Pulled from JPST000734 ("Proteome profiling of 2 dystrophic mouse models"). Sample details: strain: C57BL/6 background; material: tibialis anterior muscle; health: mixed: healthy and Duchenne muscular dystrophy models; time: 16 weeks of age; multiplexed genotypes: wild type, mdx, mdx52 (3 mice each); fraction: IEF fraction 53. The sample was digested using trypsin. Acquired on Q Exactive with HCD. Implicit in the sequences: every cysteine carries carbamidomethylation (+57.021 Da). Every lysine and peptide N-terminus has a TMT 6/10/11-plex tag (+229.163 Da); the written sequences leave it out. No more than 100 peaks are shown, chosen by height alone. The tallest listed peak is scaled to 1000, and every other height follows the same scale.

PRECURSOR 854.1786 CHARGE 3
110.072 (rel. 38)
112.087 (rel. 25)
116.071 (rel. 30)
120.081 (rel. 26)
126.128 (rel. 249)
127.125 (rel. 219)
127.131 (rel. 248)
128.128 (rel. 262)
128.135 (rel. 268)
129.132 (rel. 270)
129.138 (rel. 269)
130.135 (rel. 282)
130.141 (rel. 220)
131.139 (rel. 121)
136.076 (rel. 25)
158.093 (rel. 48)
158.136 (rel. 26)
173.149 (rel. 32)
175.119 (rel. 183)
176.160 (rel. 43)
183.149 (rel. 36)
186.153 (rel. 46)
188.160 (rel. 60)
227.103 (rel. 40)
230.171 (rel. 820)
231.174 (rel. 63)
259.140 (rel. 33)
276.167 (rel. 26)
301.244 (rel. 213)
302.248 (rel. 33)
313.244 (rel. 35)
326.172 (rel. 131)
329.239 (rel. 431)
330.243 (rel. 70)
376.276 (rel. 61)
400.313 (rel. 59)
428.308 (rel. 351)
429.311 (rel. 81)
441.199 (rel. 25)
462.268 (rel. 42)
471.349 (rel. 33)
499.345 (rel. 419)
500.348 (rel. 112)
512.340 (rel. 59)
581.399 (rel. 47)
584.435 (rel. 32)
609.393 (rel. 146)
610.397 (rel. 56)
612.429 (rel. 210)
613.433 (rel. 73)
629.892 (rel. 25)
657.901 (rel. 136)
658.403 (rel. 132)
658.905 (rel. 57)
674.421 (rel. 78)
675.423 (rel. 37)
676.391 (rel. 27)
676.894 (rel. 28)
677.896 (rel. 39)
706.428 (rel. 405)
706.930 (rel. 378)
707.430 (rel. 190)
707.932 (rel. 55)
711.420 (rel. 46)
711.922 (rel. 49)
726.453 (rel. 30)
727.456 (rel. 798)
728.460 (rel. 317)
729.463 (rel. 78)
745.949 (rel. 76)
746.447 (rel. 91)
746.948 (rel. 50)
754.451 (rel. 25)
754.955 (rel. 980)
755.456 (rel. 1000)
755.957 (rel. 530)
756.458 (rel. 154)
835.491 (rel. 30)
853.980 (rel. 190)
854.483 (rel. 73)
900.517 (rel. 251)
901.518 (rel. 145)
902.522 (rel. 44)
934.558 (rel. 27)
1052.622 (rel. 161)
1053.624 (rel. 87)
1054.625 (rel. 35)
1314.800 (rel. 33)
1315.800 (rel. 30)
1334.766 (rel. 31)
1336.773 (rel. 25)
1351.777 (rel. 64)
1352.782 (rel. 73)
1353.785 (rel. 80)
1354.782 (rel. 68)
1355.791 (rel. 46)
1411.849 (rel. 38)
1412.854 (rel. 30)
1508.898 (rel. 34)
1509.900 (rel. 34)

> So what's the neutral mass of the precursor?
2559.514 Da = 3 × (m/z − 1.00728).

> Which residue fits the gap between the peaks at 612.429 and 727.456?
The spacing of 115.027 matches aspartate (D), whose residue mass is 115.027.

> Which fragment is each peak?
112.087  Imm-R-NH3
126.128  tag reporter
127.125  tag reporter
127.131  tag reporter
128.128  tag reporter
128.135  tag reporter
129.132  tag reporter
129.138  tag reporter
130.135  tag reporter
130.141  tag reporter
131.139  tag reporter
158.093  y1-NH3
175.119  y1
227.103  PE internal
230.171  cleaved tag
231.174  cleaved tag 13C
259.140  y2-NH3
276.167  y2
301.244  a1
302.248  a1 13C
326.172  LDP internal
329.239  b1
330.243  b1 13C
400.313  a2
428.308  b2
429.311  b2 13C
441.199  DPID internal
462.268  y4
471.349  a3
499.345  b3
500.348  b3 13C
512.340  PGK internal
584.435  a4
609.393  PPGK internal
610.397  PPGK internal 13C
612.429  b4
613.433  b4 13C
657.901  y10++
658.403  y10++ 13C
658.905  y10++ 13C2
674.421  y6
675.423  y6 13C
706.428  y11++
706.930  y11++ 13C
707.430  y11++ 13C2
707.932  y11++ 13C3
727.456  b5
728.460  b5 13C
729.463  b5 13C2
745.949  y12-H2O++
746.447  y12-NH3++
746.948  y12-NH3++ 13C
754.955  y12++
755.456  y12++ 13C
755.957  y12++ 13C2
756.458  y12++ 13C3
835.491  PPGKPE internal
900.517  y8
901.518  y8 13C
902.522  y8 13C2
1052.622  b8
1053.624  b8 13C
1054.625  b8 13C2
1314.800  y10
1315.800  y10 13C
1411.849  y11
1412.854  y11 13C
1508.898  y12
1509.900  y12 13C

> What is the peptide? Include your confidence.
1. VVALDPIDPPGKPEVISVTR (99%)